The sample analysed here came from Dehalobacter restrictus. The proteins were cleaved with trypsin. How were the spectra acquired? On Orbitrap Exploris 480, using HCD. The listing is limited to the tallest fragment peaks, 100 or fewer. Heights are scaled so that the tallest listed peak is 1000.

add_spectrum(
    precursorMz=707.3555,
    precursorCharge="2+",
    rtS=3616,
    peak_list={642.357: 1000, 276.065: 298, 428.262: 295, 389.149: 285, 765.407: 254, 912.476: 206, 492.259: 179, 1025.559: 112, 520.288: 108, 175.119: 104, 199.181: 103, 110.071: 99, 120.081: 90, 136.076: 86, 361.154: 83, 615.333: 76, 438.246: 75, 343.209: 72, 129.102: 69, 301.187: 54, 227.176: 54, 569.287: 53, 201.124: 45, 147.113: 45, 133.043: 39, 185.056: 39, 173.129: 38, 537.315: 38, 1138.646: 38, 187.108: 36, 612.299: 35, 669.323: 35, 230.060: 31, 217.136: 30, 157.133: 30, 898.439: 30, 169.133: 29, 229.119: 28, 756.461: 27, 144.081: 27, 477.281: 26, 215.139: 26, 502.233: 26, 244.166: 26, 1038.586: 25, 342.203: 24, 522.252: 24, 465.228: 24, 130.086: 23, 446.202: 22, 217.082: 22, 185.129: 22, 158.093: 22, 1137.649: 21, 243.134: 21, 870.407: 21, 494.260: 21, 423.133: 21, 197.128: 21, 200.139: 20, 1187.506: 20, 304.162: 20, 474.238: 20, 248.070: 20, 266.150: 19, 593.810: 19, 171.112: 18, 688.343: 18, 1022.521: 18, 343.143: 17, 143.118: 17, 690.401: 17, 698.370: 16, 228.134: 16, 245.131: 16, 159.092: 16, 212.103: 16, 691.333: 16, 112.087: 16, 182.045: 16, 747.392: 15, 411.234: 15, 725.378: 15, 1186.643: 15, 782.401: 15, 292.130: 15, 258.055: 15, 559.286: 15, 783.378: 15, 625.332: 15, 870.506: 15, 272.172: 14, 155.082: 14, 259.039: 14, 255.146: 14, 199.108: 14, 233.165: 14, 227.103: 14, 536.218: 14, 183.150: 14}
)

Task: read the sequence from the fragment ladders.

With a charge of 2+, the precursor at m/z 707.3555 amounts to 1412.696 Da as a neutral molecule.

y ladder as read from the C-terminus, with water plus a proton (19.018) as the base:
y1 147.113: +128.095 = K
y2 244.166: +97.053 = P
y3 301.187: +57.021 = G
y4 438.246: +137.059 = H
y5 569.287: +131.041 = M
y7 765.407: +196.120 = possibly P + V (order not shown)
y8 912.476: +147.069 = F
y9 1025.559: +113.083 = L/I
y10 1138.646: +113.087 = L/I
Subtracting the last y ion from MH+: 275.06 = possibly C(+57.02) + D (order not shown)

In the b series, reading runs from the N-terminus and begins at a proton (1.007):
b2 276.065: +275.058 = possibly C(+57.02) + D (order not shown)
b3 389.149: +113.084 = L/I
b4 502.233: +113.084 = L/I

These singly charged ions give only part of the sequence: {275.058}LLF{196.120}MHGPK. Any L could be I.

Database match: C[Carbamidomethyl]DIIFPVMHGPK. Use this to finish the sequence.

Gap 275.058 -> C[Carbamidomethyl]D (275.058)
Gap 196.120 -> PV (196.121)
Peptide mass: 1412.694 Da (calculated).

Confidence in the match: very high
Labelled peaks: b2 (276.065) | b3 (389.149) | y7 (765.407) | y8 (912.476) | y9 (1025.559) | immonium H (110.071) | immonium F (120.081) | a3 (361.154) | y4 (438.246) | y1-H2O (129.102) | y3 (301.187) | y5 (569.287) | y1 (147.113) | a1 (133.043) | y10 (1138.646) | b4 (502.233) | y2 (244.166) | DII internal (342.203) | PVMHG internal (522.252) | PVMH internal (465.228) | y1-NH3 (130.086) | a4 (474.238) | a2 (248.070) | b2-H2O (258.055)